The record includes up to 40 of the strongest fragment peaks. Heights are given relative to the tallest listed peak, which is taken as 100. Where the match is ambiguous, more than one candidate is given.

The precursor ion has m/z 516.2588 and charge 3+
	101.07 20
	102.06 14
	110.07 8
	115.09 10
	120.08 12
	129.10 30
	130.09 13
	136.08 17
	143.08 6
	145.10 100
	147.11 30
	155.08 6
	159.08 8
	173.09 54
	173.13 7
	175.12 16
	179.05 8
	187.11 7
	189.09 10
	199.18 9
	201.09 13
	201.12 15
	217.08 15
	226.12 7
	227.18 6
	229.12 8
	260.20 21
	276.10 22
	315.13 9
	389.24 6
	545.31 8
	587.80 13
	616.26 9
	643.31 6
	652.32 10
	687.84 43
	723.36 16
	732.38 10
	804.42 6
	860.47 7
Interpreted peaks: 102.06 Imm-E | 115.09 internal-AA-CO | 129.10 y1-H2O | 130.09 y1-NH3 | 143.08 internal-AA | 145.10 a2 | 147.11 y1 | 155.08 b2-H2O | 173.09 b2 | 201.09 internal-AE | 201.12 internal-VE-CO | 226.12 b3-H2O | 229.12 internal-VE | 260.20 y2 | 315.13 internal-AEN | 389.24 y3 | 587.80 y10²⁺ | 643.31 y11-H2O²⁺ | 652.32 y11²⁺ | 687.84 y12²⁺ | 723.36 y13²⁺ | 732.38 y6 | 860.47 y7
Peptide matches:
1. TAAENAEKVEDELK (almost certain)
Elemental formula: C64H107N17O27
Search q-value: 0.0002
Protein's organism: Homo sapiens
Residues whose order the peaks leave open: N5-E7, V9-D11

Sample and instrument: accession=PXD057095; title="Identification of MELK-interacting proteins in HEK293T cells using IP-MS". The sample was sourced from Homo sapiens. Sample details: strain: HEK293T; material: cell lysate; extract: anti-FLAG immunoprecipitate, 3×FLAG peptide eluate; time: 48 h after transfection. The digesting enzyme was trypsin. Instrument: Q Exactive HF; fragmentation: HCD.